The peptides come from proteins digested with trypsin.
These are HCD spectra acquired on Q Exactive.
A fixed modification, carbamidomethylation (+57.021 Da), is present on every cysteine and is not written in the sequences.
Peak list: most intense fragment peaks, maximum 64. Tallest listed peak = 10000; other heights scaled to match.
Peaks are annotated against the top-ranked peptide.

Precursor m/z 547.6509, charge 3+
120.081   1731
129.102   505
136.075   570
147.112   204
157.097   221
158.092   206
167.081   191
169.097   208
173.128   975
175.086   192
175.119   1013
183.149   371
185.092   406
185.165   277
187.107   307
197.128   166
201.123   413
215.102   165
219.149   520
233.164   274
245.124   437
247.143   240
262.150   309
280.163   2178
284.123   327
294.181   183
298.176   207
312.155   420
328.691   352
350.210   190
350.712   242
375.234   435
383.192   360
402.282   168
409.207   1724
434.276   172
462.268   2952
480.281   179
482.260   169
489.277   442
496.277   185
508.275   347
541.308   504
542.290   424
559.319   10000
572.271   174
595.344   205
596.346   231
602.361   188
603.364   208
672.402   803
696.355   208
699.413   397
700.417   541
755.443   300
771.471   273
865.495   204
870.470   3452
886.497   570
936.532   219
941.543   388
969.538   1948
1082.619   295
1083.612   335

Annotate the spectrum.
- 559.319: b5
- 870.470: b8
- 462.268: b4
- 280.163: b5^2
- 969.538: b9
- 409.207: int. PPVD
- 175.119: y1
- 173.128: int. SL-CO
- 672.402: y6
- 886.497: y8
- 136.075: imm Y
- 541.308: b5-H2O
- 245.124: y2-NH3
- 375.234: y3
- 542.290: b5-NH3
- 312.155: int. PVD
- 201.123: int. SL
- 185.092: int. PS
- 941.543: a9
- 328.691: b6^2
- 508.275: int. PPVDV
- 262.150: y2
- 187.107: int. VD-CO
- 755.443: b7
- 1082.619: b10
- 771.471: y7
- 157.097: int. PS-CO
- 169.097: b2-NH3
- 298.176: int. LPS
- 158.092: y1-NH3
- 167.081: int. PS-H2O
- 294.181: int. PPV
- 434.276: a4
- 215.102: int. VD

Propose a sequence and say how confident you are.
KGIYPPVDVLPSLSR (99%)
Looks chimeric with: VPADVIVSGTPINISR (3+, m/z 546.65): b2 197.128, b4 383.192, b5 482.260, y4 489.277, b6 595.344, y5 602.361, y6 699.413